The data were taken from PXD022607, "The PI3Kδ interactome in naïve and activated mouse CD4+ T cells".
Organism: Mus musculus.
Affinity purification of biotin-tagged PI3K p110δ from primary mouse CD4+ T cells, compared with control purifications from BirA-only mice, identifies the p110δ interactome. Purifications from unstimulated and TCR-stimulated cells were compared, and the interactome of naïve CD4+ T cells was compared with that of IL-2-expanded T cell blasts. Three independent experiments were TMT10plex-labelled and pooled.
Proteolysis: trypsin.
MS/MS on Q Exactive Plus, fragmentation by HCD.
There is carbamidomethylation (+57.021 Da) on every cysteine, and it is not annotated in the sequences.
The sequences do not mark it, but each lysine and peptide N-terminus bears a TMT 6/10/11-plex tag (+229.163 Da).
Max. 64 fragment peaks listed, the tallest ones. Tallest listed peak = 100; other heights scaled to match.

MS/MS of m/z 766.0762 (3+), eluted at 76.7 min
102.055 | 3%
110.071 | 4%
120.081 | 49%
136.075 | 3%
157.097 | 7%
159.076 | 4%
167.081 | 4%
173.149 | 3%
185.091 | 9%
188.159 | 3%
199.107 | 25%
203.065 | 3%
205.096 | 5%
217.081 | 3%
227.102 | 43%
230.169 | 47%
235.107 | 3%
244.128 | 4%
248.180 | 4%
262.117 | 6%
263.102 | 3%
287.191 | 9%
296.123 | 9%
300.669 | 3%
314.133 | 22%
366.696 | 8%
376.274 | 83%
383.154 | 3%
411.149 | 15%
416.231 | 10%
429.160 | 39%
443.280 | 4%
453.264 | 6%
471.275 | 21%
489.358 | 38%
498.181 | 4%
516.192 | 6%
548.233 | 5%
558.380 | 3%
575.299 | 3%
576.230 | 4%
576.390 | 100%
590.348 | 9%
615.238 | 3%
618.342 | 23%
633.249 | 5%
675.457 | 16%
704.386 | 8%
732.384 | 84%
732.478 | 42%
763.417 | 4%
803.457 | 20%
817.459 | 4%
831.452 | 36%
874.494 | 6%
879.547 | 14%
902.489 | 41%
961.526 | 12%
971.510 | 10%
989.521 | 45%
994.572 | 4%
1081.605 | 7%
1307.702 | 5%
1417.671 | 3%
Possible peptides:
#1 GPSFNVASPESDFGVSLK [0.99]
Formula: C98[13C]8H164N22[15N]2O32
Share of listed intensity explained: 92%
Bond coverage: 15 of 17
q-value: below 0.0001
Peaks accounted for: y1 +K 376.274; y2 +L 489.358; y3 +S 576.390; y4 +V 675.457; y5 +G 732.478; y6 +F 879.547; y7 +D 994.572; y8 +S 1081.605; y10 +PE 1307.702; b1 +G 287.191; b3 +PS 471.275; b4 +F 618.342; b5 +N 732.384; b6 +V 831.452; b7 +A 902.489; b8 +S 989.521; b12 1417.671; y3-H2O 558.380; b3-H2O 453.264; b8-H2O 971.510; a3 443.280; a4 590.348; a5 704.386; a6 803.457; a7 874.494; a8 961.526; internal GV 157.097; internal AS 159.076; internal PS-H2O 167.081; internal PS 185.091; internal PE-CO 199.107; internal SD 203.065; internal FG 205.096; internal ES 217.081; internal PE 227.102; internal SF 235.107; internal GVS 244.128; internal FN 262.117; internal DF 263.102; internal SPE-H2O 296.123; internal SPE 314.133; internal PESD 429.160; internal PESDF 576.230; internal PESDFG 633.249; Imm-E 102.055; Imm-F 120.081; cleaved tag 230.169